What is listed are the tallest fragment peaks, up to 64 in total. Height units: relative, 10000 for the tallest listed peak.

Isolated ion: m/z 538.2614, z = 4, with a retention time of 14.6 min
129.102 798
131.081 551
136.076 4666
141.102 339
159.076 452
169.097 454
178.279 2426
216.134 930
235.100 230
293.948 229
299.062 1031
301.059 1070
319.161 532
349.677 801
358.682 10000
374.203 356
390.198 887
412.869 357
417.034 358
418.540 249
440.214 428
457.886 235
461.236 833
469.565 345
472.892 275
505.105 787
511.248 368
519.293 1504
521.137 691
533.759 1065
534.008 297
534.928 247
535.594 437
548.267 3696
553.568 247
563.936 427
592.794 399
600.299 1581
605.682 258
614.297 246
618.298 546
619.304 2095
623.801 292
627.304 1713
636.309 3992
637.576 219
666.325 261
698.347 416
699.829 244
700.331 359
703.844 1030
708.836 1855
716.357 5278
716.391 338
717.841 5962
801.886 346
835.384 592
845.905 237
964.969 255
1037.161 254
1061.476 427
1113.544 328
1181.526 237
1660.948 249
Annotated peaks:
358.682: y8^2+
717.841: b13^2+
716.357: y8
136.076: immonium Y
636.309: b12^2+
548.267: y6
619.304: y7
708.836: b13-H2O^2+
627.304: b12-H2O^2+
600.299: b6
533.759: precursor-H2O^4+
216.134: SK internal
390.198: y4
461.236: y5
349.677: y8-H2O^2+
129.102: y1-H2O
131.081: a2
319.161: y3
169.097: PA internal
159.076: b2
440.214: y9^2+
563.936: b16^3+
698.347: y8-H2O
592.794: b11^2+
511.248: b14^3+
374.203: b4
801.886: b15^2+
141.102: PA-CO internal
534.008: precursor-NH3^4+
534.928: b15^3+
Call: SASKPEPKEETSYPASAAGDK (0.99)
Mods: none
Precursor error: -0.5 ppm
Explained intensity: 75%
Cleavages seen: 11 of 20
From protein: Lipoamide acyltransferase component of branched-chain alpha-keto acid dehydrogenase complex (bfmBB, P37942)
Position in protein: 175-195
Organism: Bacillus subtilis
Order not fixed by the main ion series: S1-A2, S3-K4, P5-E6, P7-T11, G19-K21

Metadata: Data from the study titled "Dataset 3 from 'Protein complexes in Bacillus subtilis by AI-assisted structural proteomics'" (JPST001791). Sample origin: Bacillus subtilis subsp. subtilis str. 168. In-cell crosslinking mass spectrometry with the cleavable crosslinker DSSO was used to map protein-protein interactions in Bacillus subtilis. For this dataset the soluble proteome of crosslinked cells was separated by protein size exclusion chromatography into pools, each digested, with crosslinked peptides enriched and fractionated by cation exchange and peptide size exclusion chromatography before LC-MS; results were used to validate AlphaFold-Multimer models. Conditions of this sample: strain: 168; material: cells, soluble proteome; treatment: in-cell crosslinking with DSSO; extract: crosslinked peptides enriched by cation exchange and size exclusion chromatography. The proteins underwent trypsin digestion. The instrument used was Orbitrap Fusion Lumos.